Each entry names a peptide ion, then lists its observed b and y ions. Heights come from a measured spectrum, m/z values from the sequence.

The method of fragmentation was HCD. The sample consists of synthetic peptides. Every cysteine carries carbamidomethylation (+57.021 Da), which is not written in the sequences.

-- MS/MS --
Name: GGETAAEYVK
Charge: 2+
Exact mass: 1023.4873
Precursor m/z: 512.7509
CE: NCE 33
mass	RelativeIntensity	annotation
115.050	0.45	b2
147.113	0.70	y1
244.093	0.40	b3
246.181	0.25	y2
345.140	0.12	b4
409.245	0.32	y3
416.178	0.06	b5
538.287	0.32	y4
609.324	1.00	y5
680.361	0.93	y6
781.409	0.93	y7
910.452	0.09	y8

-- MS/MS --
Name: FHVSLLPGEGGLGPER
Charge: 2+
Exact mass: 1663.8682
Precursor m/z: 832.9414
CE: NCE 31
mass	RelativeIntensity	annotation
175.119	0.02	y1
285.135	0.60	b2
384.203	0.32	b3
401.214	0.01	y3
458.236	0.02	y4
471.235	0.07	b4
484.743	0.01	y10(2+)
584.319	0.12	b5
628.341	0.01	y6
685.363	0.08	y7
697.403	0.17	b6
759.407	0.04	y15(2+)
814.405	0.01	y8
871.427	0.04	y9
968.480	1.00	y10
1081.564	0.27	y11
1194.648	0.09	y12
1264.668	0.01	b13
1281.680	0.38	y13
1380.748	0.28	y14

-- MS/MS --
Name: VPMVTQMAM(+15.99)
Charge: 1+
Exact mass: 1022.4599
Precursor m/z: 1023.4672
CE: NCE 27
mass	RelativeIntensity	annotation
166.053	0.15	y1
197.128	0.13	b2
237.090	0.24	y2
328.169	0.70	b3
368.131	0.38	y3
427.237	0.44	b4
496.189	0.24	y4
528.285	0.27	b5
597.237	0.42	y5
656.344	0.94	b6
696.305	0.14	y6
787.384	1.00	b7
827.346	0.03	y7
858.421	0.82	b8
924.399	0.31	y8

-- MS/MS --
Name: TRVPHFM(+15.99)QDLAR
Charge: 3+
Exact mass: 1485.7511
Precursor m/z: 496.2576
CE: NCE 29
mass	RelativeIntensity	annotation
175.119	0.37	y1
258.156	0.08	b2
296.172	0.82	b5(2+)
357.224	0.14	b3
359.240	0.35	y3
369.706	0.36	b6(2+)
375.184	0.10	y6(2+)
443.224	0.51	b7(2+)
448.718	0.46	y7(2+)
454.277	0.10	b4
474.267	0.33	y4
507.253	0.11	b8(2+)
517.248	0.11	y8(2+)
564.766	0.56	b9(2+)
565.774	0.23	y9(2+)
591.336	1.00	b5
602.326	0.59	y5
615.308	0.11	y10(2+)
621.308	0.20	b10(2+)
749.361	0.37	y6
896.429	0.14	y7

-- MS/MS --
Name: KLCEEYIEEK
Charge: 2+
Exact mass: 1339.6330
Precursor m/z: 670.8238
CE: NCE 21
mass	RelativeIntensity	annotation
147.113	0.26	y1
242.186	0.25	b2
276.155	1.00	y2
402.217	0.05	b3
405.198	0.21	y3
518.282	0.13	y4
606.776	0.16	y9(2+)
660.302	0.06	b5
681.345	0.21	y5
810.388	0.13	y6
823.365	0.07	b6
936.450	0.33	b7
939.431	0.20	y7
1065.492	0.92	b8
1099.461	0.70	y8
1194.535	0.43	b9
1212.545	0.89	y9

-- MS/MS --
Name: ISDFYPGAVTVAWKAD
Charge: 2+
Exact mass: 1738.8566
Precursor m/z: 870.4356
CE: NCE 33
mass	RelativeIntensity	annotation
134.045	0.02	y1
201.123	0.19	b2
316.150	0.73	b3
333.177	0.36	y3
463.219	0.16	b4
519.256	0.14	y4
557.798	0.13	y11(2+)
590.293	0.26	y5
626.282	0.06	b5
689.362	0.11	y6
790.409	0.19	y7
889.478	0.07	y8
960.515	0.04	y9
1017.536	0.08	y10
1114.589	1.00	y11
1277.652	0.11	y12